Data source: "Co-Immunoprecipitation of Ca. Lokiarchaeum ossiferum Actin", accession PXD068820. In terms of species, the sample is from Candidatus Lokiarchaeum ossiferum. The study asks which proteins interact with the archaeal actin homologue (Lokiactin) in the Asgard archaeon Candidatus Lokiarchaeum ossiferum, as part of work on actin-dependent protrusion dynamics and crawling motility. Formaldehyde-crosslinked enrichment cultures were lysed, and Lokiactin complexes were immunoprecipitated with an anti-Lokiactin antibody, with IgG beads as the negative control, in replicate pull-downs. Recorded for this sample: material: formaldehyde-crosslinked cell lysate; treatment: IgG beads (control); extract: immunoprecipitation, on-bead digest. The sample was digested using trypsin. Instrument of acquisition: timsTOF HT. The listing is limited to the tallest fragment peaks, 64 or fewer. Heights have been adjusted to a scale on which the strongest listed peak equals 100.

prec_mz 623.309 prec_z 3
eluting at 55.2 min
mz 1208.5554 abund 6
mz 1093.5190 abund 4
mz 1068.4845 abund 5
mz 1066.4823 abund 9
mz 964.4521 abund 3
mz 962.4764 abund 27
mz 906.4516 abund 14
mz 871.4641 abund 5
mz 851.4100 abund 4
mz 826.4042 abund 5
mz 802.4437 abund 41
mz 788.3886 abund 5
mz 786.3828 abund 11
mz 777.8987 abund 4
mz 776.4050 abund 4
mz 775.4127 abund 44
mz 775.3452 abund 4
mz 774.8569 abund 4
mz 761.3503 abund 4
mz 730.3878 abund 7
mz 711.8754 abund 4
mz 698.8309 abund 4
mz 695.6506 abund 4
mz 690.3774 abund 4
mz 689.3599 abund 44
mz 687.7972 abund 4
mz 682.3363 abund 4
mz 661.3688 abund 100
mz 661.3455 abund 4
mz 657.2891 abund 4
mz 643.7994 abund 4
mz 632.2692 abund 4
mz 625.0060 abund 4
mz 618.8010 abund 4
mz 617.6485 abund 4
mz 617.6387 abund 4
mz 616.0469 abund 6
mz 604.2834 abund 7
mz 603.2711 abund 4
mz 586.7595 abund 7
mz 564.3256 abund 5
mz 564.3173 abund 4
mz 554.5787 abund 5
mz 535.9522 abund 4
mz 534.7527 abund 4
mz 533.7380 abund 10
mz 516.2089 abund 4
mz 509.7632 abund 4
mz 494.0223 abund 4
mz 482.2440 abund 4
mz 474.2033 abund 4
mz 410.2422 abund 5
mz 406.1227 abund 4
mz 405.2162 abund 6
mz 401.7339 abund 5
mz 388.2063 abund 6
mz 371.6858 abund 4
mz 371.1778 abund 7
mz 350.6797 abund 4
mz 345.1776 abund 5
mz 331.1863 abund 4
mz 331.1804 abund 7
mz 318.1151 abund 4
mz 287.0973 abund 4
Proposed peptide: KAGIDFGLC(cam)MNPEFLR 90%
Molecular formula: C83H130N22O23S2
Bonds covered: 7 of 15
Source protein: UDP-glucose 6-dehydrogenase (NEF87_004130, A0ABY6HWD6)
Stretches of unproven order: K1-F6, E13-R16
Peak annotations: 564.3173 is y4+, 661.3688 is y5+, 331.1863 is y5++, 775.4127 is y6+, 388.2063 is y6++, 906.4516 is y7+, 1066.4823 is y8+, 533.7380 is y8++, 618.8010 is y10++, 689.3599 is b7+, 802.4437 is b8+, 401.7339 is b8++, 962.4764 is b9+, 1093.5190 is b10+, 604.2834 is b11++, 643.7994 is b12-H2O++, 617.6387 is precursor-NH3+++, 406.1227 is internal C(cam)MN